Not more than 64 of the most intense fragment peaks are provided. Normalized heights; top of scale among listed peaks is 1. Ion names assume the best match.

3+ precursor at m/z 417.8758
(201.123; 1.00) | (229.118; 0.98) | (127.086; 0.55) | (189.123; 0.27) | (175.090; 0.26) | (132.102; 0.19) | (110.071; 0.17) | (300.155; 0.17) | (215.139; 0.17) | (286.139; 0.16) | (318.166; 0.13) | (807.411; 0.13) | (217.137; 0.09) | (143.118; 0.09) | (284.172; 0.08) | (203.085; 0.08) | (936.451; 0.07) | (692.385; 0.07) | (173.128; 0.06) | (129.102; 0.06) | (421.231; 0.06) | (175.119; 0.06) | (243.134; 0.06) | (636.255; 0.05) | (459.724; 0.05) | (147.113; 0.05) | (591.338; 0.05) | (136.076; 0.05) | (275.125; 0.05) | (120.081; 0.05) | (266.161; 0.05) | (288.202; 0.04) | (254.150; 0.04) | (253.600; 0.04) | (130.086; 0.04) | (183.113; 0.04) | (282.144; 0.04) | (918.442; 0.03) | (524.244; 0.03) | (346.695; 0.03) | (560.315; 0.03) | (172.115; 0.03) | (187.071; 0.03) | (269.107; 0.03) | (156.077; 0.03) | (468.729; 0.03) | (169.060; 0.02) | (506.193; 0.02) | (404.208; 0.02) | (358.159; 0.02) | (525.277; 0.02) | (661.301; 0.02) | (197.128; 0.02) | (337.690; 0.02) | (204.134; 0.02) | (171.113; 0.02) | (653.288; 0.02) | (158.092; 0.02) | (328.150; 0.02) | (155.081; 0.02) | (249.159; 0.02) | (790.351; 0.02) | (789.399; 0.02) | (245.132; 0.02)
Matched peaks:
147.113  y1 +K
284.172  y2 +H
421.231  y3 +H
591.338  y5 +GL
692.385  y6 +T
346.695  y6^2+
807.411  y7 +D
404.208  y7^2+
936.451  y8 +E
468.729  y8^2+
525.277  y9^2+ +L
203.085  b2 +AM
129.102  y1-18
130.086  y1-17
266.161  y2-18
337.690  y6-18^2+
789.399  y7-18
918.442  y8-18
459.724  y8-18^2+
175.090  a2
358.159  internal LED
110.071  immonium H
Potential peptides: {"AMLEDTGLHHK": "confident"}
Molecular formula: C53H86N16O17S | Calculated monoisotopic mass: 1250.6078 Da | Mass error: -1.7 ppm | Cleavages seen: 8 of 10 | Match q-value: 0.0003 | Organism: Bos taurus | Precursor neutral mass: 1250.606 Da | Specificity: one end was not made by the enzyme

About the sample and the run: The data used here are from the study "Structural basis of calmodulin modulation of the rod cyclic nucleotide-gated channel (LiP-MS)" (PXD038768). Sample source (organism): Bos taurus. Limited proteolysis coupled to mass spectrometry (LiP-MS) was used to map structural changes in the rod cyclic nucleotide-gated channel when it binds calmodulin, directly in native bovine rod outer segment membranes. Membrane suspensions were incubated with increasing amounts of calmodulin (0-3 ug) and briefly digested with proteinase K (LiP), or mock-treated with water as trypsin-only controls, in quadruplicates. Sample details: material: rod outer segment membranes. Digestion of the proteins employed trypsin. Fragmentation by HCD; spectra measured on Orbitrap Exploris 480.